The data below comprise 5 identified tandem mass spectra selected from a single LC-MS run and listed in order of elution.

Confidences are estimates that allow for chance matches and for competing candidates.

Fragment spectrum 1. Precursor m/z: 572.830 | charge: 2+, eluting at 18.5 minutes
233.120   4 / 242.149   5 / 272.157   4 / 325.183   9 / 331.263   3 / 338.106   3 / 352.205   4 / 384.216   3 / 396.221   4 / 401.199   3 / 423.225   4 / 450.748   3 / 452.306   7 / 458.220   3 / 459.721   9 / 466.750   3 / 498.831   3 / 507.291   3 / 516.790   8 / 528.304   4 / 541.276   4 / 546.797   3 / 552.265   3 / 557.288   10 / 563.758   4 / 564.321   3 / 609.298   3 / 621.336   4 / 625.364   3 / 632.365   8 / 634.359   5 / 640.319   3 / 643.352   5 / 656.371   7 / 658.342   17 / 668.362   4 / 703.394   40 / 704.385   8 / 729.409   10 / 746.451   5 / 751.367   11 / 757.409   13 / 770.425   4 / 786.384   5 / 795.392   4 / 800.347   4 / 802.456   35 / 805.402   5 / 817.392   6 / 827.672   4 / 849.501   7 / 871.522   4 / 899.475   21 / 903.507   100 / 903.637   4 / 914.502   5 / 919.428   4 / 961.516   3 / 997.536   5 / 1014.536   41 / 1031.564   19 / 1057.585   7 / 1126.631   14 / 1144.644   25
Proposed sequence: LQTVAEKEVK (secure)
Modifications: none | Monoisotopic mass: 1143.6499 Da | Share of listed intensity explained: 55% | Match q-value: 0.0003 | Protein: DNA damage-binding protein 1 (DDB1, Q16531) | Residues: 858-867 | Observed mass: 1143.645 Da | Residues the ladder does not order: E6-K7, V9-K10
Identified fragments:
242.149 b2
272.157 int(TVA)
325.183 b3-H2O
352.205 y6++
401.199 int(TVAE)
458.220 int(AEKE)
564.321 parent-NH3++
632.365 y5
703.394 y6
770.425 b7
802.456 y7
899.475 b8
903.507 y8
1014.536 y9-NH3
1031.564 y9
1144.644 parent

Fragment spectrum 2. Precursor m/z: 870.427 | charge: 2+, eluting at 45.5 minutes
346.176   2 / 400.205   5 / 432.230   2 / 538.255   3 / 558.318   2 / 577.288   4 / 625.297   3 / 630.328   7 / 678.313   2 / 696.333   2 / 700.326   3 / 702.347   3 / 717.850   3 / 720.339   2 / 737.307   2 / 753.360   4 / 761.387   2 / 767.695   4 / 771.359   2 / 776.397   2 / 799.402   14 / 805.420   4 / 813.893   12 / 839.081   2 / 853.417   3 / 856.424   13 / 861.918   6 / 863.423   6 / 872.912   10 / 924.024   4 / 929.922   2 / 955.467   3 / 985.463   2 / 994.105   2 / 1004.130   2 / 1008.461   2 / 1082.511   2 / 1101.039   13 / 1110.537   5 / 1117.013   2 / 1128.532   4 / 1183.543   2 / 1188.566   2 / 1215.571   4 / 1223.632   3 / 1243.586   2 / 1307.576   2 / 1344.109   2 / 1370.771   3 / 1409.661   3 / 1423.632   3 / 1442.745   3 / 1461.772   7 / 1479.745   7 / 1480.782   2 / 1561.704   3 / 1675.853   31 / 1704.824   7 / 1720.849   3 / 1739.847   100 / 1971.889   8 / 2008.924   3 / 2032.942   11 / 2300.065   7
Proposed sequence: LM[+15.9949]QQLLESDKYAER (probable)
Modifications: oxidation on M2 | Monoisotopic mass: 1738.8560 Da | Share of listed intensity explained: 11% | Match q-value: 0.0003 | Protein: Stalled ribosome sensor GCN1 (GCN1, Q92616) | Residues: 1381-1394 | Observed mass: 1738.839 Da | Residues the ladder does not order: L6-K10, Y11-R14
Identified fragments:
538.255 y4
630.328 b5
813.893 y13++
861.918 parent-NH3++
1110.537 y9
1223.632 y10
1479.745 y12

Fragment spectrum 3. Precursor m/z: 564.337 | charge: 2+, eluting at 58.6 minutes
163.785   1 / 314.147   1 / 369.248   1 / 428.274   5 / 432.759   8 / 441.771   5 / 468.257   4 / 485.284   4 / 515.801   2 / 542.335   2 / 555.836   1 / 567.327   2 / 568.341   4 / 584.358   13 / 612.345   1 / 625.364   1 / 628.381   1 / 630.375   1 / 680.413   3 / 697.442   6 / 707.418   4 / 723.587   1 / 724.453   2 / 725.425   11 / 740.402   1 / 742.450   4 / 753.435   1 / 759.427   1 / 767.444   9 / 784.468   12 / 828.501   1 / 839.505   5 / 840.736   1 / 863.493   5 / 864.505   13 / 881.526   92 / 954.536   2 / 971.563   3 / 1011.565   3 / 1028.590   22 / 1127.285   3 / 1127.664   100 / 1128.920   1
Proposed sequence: VFKAHKELR (probable)
Modifications: none | Monoisotopic mass: 1126.6611 Da | Share of listed intensity explained: 67% | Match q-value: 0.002 | Protein: E3 ubiquitin-protein ligase SH3RF2 (SH3RF2, Q8TEC5) | Residues: 40-48 | Observed mass: 1126.659 Da | Residues the ladder does not order: A4-R9
Identified fragments:
428.274 b4-H2O
432.759 y7-NH3++
753.435 y6
864.505 y7-NH3
881.526 y7
1011.565 y8-NH3
1028.590 y8
1127.664 parent

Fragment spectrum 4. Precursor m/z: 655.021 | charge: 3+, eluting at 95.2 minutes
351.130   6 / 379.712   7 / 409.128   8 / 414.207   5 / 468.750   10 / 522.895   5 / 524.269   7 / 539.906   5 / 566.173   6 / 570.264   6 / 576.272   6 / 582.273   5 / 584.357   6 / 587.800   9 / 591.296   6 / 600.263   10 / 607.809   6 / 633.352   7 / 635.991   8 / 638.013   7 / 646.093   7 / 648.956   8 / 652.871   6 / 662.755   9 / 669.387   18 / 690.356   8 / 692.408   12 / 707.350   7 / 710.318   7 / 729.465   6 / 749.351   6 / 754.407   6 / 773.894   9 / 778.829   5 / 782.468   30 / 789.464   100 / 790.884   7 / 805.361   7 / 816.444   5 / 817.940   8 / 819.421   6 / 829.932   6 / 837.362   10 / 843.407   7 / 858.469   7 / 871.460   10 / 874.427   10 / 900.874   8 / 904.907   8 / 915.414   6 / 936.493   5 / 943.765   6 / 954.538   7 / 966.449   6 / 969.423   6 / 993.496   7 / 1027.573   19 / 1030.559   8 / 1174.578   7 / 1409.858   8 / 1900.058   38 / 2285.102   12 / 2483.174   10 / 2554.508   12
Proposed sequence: KANELLLSTGM[+15.9949]PGSFLIR (probable)
Modifications: oxidation on M11 | Monoisotopic mass: 1962.0608 Da | Share of listed intensity explained: 37% | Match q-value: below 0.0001 | Protein: SH2 domain-containing protein 4A (SH2D4A, Q9H788) | Residues: 356-373 | Observed mass: 1962.041 Da | Residues the ladder does not order: K1-L6, S8-T9, G13-R18
Identified fragments:
468.750 y8++
587.800 b11++
591.296 y11++
669.387 b6
692.408 y6
782.468 b7
789.464 y7
816.444 y15-H2O++
829.932 b16-NH3++
936.493 y8
993.496 y9
1027.573 b10
1030.559 y10-CH4SO

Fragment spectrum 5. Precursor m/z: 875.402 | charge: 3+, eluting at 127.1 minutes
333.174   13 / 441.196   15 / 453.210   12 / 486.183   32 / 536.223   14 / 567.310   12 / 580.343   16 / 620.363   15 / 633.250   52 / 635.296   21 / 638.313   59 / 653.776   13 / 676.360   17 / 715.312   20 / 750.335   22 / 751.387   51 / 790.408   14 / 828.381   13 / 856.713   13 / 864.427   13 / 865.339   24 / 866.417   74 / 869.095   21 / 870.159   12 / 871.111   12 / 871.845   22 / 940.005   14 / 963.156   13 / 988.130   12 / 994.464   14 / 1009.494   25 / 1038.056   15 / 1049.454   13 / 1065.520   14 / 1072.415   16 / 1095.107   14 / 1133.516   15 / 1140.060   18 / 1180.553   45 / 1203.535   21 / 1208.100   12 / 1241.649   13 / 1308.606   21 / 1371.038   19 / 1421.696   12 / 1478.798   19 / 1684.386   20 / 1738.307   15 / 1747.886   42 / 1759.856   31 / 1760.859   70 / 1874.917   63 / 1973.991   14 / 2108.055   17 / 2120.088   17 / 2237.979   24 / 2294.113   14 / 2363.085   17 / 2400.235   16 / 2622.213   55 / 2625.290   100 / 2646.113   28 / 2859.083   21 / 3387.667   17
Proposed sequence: DDVSSFVDPGLALQDAQDLYAAGEK (probable)
Modifications: none | Monoisotopic mass: 2623.2290 Da | Share of listed intensity explained: 35% | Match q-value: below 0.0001 | Protein: Annexin A8 (ANXA8, P13928) | Residues: 168-192 | Observed mass: 2623.184 Da | Residues the ladder does not order: D1-F6, P9-A12, A16-Q17, Y20-A22, G23-K25
Identified fragments:
333.174 y3
486.183 b5-H2O
580.343 int(PGLALQ)
633.250 b6-H2O
638.313 y6
750.335 b7
751.387 y7
866.417 y8
1065.520 y10
1180.553 y11
1203.535 b12
1308.606 y12
1421.696 y13
1759.856 y17
1874.917 y18
1973.991 y19

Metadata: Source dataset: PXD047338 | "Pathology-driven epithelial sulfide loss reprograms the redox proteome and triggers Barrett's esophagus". Species sampled: Homo sapiens. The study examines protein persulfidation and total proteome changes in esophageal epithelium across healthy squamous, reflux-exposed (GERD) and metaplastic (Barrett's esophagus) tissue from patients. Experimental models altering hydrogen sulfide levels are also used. Experimental condition: material: esophageal biopsy. The digesting enzyme was trypsin. Instrument = timsTOF Pro 2.